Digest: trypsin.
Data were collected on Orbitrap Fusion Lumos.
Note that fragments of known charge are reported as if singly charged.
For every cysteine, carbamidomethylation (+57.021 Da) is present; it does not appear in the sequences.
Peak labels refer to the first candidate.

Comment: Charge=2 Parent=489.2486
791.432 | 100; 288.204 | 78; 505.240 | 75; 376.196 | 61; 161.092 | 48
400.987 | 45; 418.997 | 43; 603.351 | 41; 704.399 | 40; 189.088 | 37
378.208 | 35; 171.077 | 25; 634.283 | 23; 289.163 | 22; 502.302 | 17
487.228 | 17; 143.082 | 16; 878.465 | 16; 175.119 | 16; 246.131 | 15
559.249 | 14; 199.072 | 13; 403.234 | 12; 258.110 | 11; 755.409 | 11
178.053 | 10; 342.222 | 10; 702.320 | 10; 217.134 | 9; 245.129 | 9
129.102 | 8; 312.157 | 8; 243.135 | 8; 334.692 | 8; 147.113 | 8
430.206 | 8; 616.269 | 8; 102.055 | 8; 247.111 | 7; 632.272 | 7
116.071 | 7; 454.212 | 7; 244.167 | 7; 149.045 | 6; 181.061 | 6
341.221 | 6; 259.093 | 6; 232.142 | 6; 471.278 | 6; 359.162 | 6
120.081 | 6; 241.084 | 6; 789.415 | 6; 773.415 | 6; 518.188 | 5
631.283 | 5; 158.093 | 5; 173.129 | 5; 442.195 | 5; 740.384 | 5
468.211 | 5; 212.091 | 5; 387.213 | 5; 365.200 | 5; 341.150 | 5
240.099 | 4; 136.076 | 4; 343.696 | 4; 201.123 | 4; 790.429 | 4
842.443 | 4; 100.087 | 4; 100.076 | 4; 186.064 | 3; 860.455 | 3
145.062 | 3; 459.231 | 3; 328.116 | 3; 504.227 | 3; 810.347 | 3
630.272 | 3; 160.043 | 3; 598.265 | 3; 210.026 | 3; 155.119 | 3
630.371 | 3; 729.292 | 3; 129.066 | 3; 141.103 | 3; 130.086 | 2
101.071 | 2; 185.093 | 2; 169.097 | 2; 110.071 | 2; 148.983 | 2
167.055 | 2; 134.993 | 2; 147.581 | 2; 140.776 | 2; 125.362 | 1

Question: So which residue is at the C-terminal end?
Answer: Arginine [R].

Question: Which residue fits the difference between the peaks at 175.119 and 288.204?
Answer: Taking the difference yields 113.085, in agreement with leucine or isoleucine (L/I), residue mass 113.084.

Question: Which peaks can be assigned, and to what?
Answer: y1-NH3+ at 158.093, a2+ at 161.092, b2-H2O+ at 171.077, y1+ at 175.119, b2+ at 189.088, b3-H2O+ at 258.110, y2+ at 288.204, y3+ at 403.234, b5+ at 504.227, y7+ at 789.415

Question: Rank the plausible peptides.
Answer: TSSLDADLR
How sure: fairly confident

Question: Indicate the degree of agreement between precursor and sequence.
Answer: The mass error is +0.1 ppm, as the calculated m/z is 489.2485.

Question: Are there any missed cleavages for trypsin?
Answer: No missed cleavages.

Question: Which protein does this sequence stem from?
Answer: Protocadherin-23 (DCHS2, Q6V1P9, Homo sapiens), residues 3033 to 3041.